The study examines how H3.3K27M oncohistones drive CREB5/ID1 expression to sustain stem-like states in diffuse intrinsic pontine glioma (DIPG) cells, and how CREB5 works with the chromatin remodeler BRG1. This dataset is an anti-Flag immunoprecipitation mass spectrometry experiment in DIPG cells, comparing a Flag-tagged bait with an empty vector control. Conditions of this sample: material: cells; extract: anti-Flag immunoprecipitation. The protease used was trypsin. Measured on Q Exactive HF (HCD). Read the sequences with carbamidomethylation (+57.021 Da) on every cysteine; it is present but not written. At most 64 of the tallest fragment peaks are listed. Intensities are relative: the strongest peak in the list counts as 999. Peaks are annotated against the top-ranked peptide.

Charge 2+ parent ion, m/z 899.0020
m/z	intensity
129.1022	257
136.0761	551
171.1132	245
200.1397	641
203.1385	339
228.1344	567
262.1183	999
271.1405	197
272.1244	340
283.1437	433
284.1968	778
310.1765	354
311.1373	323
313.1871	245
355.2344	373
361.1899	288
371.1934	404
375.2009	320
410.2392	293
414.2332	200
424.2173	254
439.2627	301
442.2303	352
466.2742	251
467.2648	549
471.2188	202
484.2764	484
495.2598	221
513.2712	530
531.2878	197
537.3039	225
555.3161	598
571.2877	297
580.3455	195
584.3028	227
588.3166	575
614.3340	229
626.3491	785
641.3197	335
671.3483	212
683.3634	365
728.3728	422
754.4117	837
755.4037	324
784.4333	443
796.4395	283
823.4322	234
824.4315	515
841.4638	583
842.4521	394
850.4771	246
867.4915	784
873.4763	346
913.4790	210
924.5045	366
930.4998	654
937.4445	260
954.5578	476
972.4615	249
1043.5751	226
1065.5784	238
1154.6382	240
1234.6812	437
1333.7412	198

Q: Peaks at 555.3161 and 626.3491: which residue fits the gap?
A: Gap of 71.0330 observed, consistent with residue mass 71.0371 for alanine (A).

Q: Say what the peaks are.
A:
* 171.11 = b2
* 203.14 = y2
* 271.14 = int(AAQ)
* 272.12 = int(AEA)
* 284.20 = b3
* 313.19 = int(AQL)
* 355.23 = b4
* 375.20 = int(FNL)
* 410.24 = int(PVGGV)
* 466.27 = b5-H2O
* 484.28 = b5
* 537.30 = b6-H2O
* 555.32 = b6
* 626.35 = b7
* 754.41 = b8
* 850.48 = b9-NH3
* 867.49 = b9
* 873.48 = y9
* 913.48 = y10-NH3
* 924.50 = b10
* 930.50 = y10
* 1043.58 = y11
* 1154.64 = y12-NH3
* 1234.68 = b14
* 1333.74 = b15

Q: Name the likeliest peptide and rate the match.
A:
1. GLIAEAAQLGPVGGVFNLA, confident, 99%

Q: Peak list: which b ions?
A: b2, b3, b4, b5, b6, b7, b8, b9, b10, b14 and b15.

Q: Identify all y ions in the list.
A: y2, y9, y10 and y11.

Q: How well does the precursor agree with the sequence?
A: A theoretical m/z of 898.9989 puts the error at +3.5 ppm.

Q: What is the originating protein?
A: Fatty acid synthase (FASN, P49327), residues 1954 to 1972.